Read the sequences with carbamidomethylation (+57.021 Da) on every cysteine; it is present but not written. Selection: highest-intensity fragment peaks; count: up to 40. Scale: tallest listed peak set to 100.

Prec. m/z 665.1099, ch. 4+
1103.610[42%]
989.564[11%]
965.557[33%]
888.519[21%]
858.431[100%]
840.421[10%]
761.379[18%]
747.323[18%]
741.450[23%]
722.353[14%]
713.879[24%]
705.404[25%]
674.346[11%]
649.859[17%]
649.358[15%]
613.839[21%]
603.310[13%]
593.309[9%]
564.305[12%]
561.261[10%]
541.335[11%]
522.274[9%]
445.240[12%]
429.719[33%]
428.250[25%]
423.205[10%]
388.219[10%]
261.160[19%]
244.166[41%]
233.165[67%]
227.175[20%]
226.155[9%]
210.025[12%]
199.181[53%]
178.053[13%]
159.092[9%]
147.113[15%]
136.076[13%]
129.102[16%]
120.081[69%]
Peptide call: FIPRPPSVAPPPMVAEIPSAGTGPGSK (high, 90%)
Chemical formula: C121H193N31O34S
Precursor mass error: +2.2 ppm
Intensity explained: 50%
Bond coverage: 9 of 26
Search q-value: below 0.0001
Protein's organism: Homo sapiens
Observed mass: 2656.410 Da
Ions assigned:
* 147.11 = y1+
* 388.22 = y4+
* 445.24 = y5+
* 603.31 = y7+
* 674.35 = y8+
* 761.38 = y9+
* 858.43 = y10+
* 429.72 = y10++
* 261.16 = b2+
* 965.56 = b9+
* 129.10 = y1-H2O+
* 840.42 = y10-H2O+
* 233.17 = a2+
* 423.21 = internal PPPM
* 522.27 = internal PPPMV
* 593.31 = internal PPPMVA
* 120.08 = imm(F)
Probably co-isolated: IINTFSILPSPK/2 at m/z 665.39, with b2+ 227.18, y2+ 244.17, y4+ 428.25, y5+ 541.34, y7+ 741.45, y8+ 888.52, y9+ 989.56, y10+ 1103.61

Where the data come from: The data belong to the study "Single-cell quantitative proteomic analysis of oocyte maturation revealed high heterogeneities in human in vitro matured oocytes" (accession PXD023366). Organism(s): Homo sapiens. Sample conditions: material: oocyte (single cell); time: metaphase II; treatment: in vitro maturation. The proteins had been digested by trypsin. Which instrument and fragmentation? Q Exactive HF and HCD.